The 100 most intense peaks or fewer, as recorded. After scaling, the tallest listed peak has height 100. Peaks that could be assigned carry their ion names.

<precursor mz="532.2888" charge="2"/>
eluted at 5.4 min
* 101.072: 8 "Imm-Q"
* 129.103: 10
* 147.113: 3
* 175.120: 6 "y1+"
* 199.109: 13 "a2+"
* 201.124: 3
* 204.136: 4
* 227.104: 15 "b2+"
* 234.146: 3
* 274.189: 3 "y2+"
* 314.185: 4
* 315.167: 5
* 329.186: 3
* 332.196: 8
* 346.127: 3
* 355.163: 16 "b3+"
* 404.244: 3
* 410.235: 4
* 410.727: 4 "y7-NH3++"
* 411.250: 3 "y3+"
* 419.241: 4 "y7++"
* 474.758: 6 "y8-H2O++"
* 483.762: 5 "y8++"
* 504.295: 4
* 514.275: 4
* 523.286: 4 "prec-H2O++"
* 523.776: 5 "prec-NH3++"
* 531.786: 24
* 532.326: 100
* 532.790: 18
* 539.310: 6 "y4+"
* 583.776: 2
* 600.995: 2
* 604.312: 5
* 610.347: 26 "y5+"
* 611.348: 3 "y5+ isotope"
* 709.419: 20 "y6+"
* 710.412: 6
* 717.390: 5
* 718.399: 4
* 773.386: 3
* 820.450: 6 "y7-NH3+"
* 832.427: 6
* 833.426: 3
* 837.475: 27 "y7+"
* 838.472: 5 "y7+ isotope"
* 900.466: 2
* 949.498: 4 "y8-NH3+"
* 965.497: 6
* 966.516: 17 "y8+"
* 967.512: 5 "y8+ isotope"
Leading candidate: PEQVAQHVR
Estimated confidence: 99%
Formula: C45H74N16O14
Error: +5.6 ppm
Matched intensity: 46%
Backbone bonds with an ion: 8 of 8
Measured neutral mass: 1062.563 Da
Cleavage: one end was not made by the enzyme
Stretches of unproven order: none

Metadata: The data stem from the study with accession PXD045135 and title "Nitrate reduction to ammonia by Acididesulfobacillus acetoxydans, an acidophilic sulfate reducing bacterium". The sample material stems from Acididesulfobacillus acetoxydans. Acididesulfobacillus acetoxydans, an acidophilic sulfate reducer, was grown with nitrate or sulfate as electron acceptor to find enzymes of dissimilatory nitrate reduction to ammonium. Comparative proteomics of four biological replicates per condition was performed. Protease used: trypsin. Acquisition: HCD on Orbitrap Exploris 480.